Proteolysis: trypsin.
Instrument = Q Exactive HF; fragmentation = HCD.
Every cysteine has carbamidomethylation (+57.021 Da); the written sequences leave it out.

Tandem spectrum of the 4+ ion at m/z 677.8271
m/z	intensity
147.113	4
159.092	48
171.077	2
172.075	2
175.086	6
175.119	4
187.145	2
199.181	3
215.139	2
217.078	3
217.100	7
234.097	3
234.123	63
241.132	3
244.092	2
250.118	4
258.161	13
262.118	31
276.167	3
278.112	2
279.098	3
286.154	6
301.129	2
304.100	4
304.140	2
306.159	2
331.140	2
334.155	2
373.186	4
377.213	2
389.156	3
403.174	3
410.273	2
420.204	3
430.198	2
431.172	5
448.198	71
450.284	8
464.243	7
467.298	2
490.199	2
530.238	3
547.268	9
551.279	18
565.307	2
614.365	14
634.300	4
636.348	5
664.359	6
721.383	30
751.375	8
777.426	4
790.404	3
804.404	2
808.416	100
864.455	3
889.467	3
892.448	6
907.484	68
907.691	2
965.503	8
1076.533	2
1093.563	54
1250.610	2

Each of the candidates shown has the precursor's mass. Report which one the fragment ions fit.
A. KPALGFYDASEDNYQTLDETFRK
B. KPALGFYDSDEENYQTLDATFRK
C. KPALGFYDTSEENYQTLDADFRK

C (KPALGFYDTSEENYQTLDADFRK).

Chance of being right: 99%
Ion assignments:
147.113,y1
410.273,b4
450.284,y3
467.298,b5
565.307,y4
614.365,b6
636.348,y5
751.375,y6
777.426,b7
864.455,y7
892.448,b8
965.503,y8
1076.533,y9-NH3
1093.563,y9
Probable second peptide in the scan: NFWVSGLSSTTR [z=2] - y1 175.119, b2 262.118, y2 276.167, y3 377.213, b3 448.198, y4 464.243, b4 547.268, y5 551.279, b5 634.300, y6 664.359, y7 721.383, b7 804.404, y8 808.416, y9 907.484